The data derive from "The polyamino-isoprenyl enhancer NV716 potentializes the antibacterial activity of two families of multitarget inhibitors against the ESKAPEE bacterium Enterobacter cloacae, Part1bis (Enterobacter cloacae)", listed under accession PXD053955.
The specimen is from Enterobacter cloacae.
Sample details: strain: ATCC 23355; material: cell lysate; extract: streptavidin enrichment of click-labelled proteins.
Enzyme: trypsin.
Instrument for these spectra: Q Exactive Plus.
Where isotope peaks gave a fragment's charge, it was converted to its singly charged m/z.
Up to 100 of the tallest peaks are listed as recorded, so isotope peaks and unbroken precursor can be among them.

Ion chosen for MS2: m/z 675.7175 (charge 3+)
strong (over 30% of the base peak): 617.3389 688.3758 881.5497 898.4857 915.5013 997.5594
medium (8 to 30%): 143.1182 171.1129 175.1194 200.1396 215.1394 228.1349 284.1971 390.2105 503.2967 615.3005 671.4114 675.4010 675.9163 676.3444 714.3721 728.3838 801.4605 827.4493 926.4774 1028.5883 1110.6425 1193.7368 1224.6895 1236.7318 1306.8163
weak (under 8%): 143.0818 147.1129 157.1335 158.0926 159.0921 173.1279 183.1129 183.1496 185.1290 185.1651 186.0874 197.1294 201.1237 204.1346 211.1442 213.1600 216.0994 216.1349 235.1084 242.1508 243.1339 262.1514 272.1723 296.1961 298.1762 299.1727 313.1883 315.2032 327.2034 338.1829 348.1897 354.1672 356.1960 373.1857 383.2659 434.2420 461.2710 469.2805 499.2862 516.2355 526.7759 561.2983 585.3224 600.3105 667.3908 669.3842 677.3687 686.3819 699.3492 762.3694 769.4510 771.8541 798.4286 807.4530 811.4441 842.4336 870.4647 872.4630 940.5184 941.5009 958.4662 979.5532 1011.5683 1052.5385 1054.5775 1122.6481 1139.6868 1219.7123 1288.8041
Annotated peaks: 175.1194 [y1 +R] | 262.1514 [y2 +S] | 390.2105 [y3 +Q] | 503.2967 [y4 +I] | 617.3389 [y5 +N] | 688.3758 [y6 +A] | 801.4605 [y7 +I] | 915.5013 [y8 +N] | 1028.5883 [y9 +I] | 171.1129 [b2 +AV] | 284.1971 [b3 +L] | 383.2659 [b4 +V] | 769.4510 [b7 +KEE] | 898.4857 [b8 +E] | 997.5594 [b9 +V] | 499.2862 [b9(2+)] | 1110.6425 [b10 +I] | 1224.6895 [b11 +N] | 669.3842 [b12(2+) +I] | 158.0926 [y1-NH3] | 373.1857 [y3-NH3] | 600.3105 [y5-NH3] | 1011.5683 [y9-NH3] | 979.5532 [b9-H2O] | 143.1182 [a2] | 157.1335 [internal-IA-CO] | 185.1290 [internal-IA] | 185.1651 [internal-VL-CO] | 186.0874 [internal-AN] | 200.1396 [internal-IN-CO] | 213.1600 [internal-VL] | 216.0994 [internal-QS] | 228.1349 [internal-IN] | 242.1508 [internal-IQ] | 299.1727 [internal-NIA] | 327.2034 [internal-VIN] | 356.1960 [internal-NIQ]
ID: AVLVKEEEVINIANIQSR (99%)
Modified residues: none
Chemical formula: C88H153N25O29
Precursor error: +2.0 ppm
Share of listed intensity explained: 57%
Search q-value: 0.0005
Measured neutral mass: 2024.131 Da
Order not fixed by the main ion series: A1-V2, K5-E7